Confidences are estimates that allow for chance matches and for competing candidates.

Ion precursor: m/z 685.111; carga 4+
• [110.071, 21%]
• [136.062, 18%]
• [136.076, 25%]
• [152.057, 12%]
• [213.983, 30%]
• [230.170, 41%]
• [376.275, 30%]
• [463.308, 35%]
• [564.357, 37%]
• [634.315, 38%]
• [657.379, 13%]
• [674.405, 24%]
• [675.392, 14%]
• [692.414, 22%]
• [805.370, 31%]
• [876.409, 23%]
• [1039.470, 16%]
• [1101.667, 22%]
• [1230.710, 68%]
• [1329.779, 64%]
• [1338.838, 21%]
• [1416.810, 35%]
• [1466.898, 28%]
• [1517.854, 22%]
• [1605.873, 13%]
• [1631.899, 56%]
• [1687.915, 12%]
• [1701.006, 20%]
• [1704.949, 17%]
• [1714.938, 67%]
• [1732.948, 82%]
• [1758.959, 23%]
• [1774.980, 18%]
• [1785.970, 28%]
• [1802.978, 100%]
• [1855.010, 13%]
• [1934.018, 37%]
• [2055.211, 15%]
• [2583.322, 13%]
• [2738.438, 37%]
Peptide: [TMT6plex]-MQNDSILK[TMT6plex]SELGNQSPSTSSR [60%]; none of these [40%]
Fragment ions: 230.170: tag ion, 634.315: y6, 805.370: b5, 1774.980: b12, 1802.978: y15-NH3

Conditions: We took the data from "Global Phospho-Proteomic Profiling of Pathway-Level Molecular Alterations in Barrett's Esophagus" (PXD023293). The sample comes from Homo sapiens. Sample conditions: material: esophageal biopsy; multiplexed: Barrett's esophagus, paired adjacent normal and non-Barrett's control biopsies. enzyme=trypsin. The mass spectrometer used for acquisition was Q Exactive HF-X. The software merged each recognised isotope cluster into one peak at charge 1.